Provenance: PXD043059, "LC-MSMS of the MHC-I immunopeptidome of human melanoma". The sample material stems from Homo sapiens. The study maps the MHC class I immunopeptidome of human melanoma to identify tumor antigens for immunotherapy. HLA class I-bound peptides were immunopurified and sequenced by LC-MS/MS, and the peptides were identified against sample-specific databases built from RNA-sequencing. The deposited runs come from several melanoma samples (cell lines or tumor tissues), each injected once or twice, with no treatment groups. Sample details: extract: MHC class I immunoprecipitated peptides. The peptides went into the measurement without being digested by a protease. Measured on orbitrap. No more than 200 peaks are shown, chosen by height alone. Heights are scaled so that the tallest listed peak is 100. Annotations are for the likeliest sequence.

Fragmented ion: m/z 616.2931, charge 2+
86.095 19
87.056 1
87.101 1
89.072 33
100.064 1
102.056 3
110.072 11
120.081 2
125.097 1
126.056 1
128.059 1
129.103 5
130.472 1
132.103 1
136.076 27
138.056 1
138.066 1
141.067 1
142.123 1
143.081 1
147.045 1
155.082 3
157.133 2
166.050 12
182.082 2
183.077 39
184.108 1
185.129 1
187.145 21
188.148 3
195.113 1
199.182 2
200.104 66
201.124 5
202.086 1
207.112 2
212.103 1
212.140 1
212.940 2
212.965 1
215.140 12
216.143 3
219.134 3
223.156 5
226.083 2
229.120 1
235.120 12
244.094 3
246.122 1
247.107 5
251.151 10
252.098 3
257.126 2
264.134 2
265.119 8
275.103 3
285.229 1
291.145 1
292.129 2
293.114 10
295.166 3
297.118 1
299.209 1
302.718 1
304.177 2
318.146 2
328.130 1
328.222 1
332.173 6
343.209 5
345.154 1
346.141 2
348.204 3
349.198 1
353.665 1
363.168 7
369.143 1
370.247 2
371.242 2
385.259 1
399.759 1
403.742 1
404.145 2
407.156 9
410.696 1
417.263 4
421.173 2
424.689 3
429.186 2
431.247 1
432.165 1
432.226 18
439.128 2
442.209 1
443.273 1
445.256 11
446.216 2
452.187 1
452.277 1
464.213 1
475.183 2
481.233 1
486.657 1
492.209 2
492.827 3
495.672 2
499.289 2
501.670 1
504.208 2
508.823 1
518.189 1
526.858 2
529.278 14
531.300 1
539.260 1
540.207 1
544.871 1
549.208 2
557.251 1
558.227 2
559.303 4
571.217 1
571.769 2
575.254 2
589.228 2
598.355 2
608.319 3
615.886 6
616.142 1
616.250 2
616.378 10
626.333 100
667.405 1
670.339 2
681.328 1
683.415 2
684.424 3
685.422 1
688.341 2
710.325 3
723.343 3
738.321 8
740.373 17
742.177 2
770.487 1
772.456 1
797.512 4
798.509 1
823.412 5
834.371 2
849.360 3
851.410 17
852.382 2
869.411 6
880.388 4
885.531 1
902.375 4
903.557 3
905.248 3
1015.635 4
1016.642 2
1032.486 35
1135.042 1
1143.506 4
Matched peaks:
| m/z | ion |
|---|---|
| 86.095 | Imm-L/I |
| 87.056 | Imm-N |
| 102.056 | Imm-E |
| 110.072 | Imm-H |
| 136.076 | Imm-Y |
| 182.082 | y1 |
| 183.077 | b2-NH3 |
| 184.108 | int(NP-CO) |
| 195.113 | int(PP) |
| 200.104 | b2 |
| 212.103 | int(NP) |
| 223.156 | int(HI-CO) |
| 226.083 | int(EN-H2O) |
| 235.120 | int(PH) |
| 244.094 | int(EN) |
| 251.151 | int(HI) |
| 264.134 | int(QY-CO) |
| 265.119 | int(YE-CO) |
| 275.103 | int(YE-H2O) |
| 292.129 | int(QY) |
| 293.114 | int(YE) |
| 295.166 | y2 |
| 332.173 | int(PPH) |
| 345.154 | b3-H2O |
| 346.141 | b3-NH3 |
| 348.204 | int(PHI) |
| 363.168 | b3 |
| 407.156 | int(YEN) |
| 421.173 | int(QYE) |
| 432.226 | y3 |
| 445.256 | int(PPHI) |
| 446.216 | int(NPPH) |
| 464.213 | a4 |
| 475.183 | b4-NH3 |
| 492.209 | b4 |
| 504.208 | int(YENP) |
| 529.278 | y4 |
| 571.769 | y9-H2O++ |
| 589.228 | b5-NH3 |
| 626.333 | y5 |
| 723.343 | y6-NH3 |
| 740.373 | y6 |
| 851.410 | y7-H2O |
| 852.382 | y7-NH3 |
| 869.411 | y7 |
| 1032.486 | y8 |
| 1143.506 | y9-NH3 |
What it could be:
* AQYENPPHIY, 0.99
Elemental formula: C57H78N14O17 | Monoisotopic mass: 1230.5669 Da | Precursor mass error: +3.8 ppm | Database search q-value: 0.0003 | Residues whose order the peaks leave open: A1-Q2